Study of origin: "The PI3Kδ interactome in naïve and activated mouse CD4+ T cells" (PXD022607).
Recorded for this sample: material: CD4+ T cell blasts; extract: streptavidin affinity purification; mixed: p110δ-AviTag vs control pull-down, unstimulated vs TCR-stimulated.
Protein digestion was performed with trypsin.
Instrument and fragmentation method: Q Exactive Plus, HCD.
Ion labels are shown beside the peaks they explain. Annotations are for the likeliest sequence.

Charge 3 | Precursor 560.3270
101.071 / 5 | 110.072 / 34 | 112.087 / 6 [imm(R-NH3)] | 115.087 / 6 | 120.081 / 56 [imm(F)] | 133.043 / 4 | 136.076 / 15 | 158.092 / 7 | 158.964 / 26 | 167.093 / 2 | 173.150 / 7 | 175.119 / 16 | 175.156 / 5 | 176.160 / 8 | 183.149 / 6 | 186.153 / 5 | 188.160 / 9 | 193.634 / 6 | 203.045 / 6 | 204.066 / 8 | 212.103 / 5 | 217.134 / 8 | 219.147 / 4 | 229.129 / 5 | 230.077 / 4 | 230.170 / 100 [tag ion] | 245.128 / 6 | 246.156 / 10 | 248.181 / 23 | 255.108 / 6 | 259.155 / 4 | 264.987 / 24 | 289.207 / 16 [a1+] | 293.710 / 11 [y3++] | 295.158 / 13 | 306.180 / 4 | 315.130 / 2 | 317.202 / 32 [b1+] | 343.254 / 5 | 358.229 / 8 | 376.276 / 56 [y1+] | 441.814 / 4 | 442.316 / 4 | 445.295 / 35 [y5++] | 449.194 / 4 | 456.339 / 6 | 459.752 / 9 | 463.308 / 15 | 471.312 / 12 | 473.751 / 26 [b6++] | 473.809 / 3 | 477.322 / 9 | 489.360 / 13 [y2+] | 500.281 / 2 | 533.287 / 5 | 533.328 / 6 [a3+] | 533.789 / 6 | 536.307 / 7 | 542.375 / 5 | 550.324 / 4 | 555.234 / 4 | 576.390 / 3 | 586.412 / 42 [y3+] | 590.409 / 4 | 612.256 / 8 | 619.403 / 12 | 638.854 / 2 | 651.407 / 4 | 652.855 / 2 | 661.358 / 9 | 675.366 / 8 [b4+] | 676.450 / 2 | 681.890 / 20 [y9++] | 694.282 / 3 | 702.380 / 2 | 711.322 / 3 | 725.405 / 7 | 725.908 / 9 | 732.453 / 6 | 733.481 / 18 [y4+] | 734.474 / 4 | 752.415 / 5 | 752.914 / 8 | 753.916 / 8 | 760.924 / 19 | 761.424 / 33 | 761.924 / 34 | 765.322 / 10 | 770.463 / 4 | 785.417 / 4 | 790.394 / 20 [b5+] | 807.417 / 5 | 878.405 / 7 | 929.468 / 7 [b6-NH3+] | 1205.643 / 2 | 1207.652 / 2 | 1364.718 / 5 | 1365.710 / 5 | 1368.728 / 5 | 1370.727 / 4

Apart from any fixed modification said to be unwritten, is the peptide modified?
Yes, this peptide has a TMT 6/10/11-plex tag on the N-terminus and a TMT 6/10/11-plex tag on K10.

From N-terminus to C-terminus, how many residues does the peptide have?
10 residues in total.

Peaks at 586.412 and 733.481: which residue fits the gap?
gap=147.069; residue=phenylalanine (F); residue mass=147.068

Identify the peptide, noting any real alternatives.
{"(tmt)-SPFNDRFPLK(tmt)": 0.99}

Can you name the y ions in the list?
y1, y2, y3, y4, y5 and y9.